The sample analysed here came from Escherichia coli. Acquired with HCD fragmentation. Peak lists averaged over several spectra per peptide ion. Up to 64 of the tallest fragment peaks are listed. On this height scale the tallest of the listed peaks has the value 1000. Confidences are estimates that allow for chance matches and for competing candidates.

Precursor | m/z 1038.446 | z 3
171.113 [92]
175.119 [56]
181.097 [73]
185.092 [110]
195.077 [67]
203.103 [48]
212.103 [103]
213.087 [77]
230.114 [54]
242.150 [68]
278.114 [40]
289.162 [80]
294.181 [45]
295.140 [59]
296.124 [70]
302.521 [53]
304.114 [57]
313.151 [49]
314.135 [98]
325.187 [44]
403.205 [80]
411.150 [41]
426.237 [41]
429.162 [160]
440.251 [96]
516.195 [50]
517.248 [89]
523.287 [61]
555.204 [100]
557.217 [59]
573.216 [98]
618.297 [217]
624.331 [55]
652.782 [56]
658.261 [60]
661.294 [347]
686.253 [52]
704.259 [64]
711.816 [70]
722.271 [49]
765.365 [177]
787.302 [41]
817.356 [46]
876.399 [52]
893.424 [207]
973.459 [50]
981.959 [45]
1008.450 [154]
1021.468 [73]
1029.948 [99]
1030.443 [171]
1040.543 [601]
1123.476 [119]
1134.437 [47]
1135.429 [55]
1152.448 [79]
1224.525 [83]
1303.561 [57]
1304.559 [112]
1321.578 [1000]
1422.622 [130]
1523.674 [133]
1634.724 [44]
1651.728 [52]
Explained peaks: y1 +R = 175.119; y3 +GG = 289.162; y4 +N = 403.205; y5 +N = 517.248; y6 +T = 618.297; y7 +F = 765.365; y8 +Q = 893.424; y9 +D = 1008.450; y10 +D = 1123.476; y11 +T = 1224.525; y12 +P = 1321.578; y12^2 = 661.294; y13 +T = 1422.622; y13^2 = 711.816; y14 +T = 1523.674; y15 +Q = 1651.728; y18^2 +PTL = 981.959; b2 +E(-18.01)T = 213.087; b3 +T = 314.135; b4 +D = 429.162; b5 +S = 516.195; b6 +G = 573.216; y8-NH3 = 876.399; y12-H2O = 1303.561; y12-NH3 = 1304.559; y12-NH3^2 = 652.782; b2-H2O = 195.077; b3-H2O = 296.124; b4-H2O = 411.150; b6-H2O = 555.204; a2 = 185.092; int TT = 203.103; int NP = 212.103; int QT = 230.114; int LQ = 242.150; int NPT-H2O = 295.140; int TDS = 304.114; int NPT = 313.151; int NPTL = 426.237; int PTLQ = 440.251; int PTDDQ = 557.217
Rank 1: E(-18.01)TTDSGM(+15.99)TTN(+0.98)NPTLQTTPTDDQFTNNGGR
P(correct): 50%
Competing matches: E(-18.01)TTDSGM(+15.99)TTNN(+0.98)PTLQTTPTDDQFTNNGGR (45%)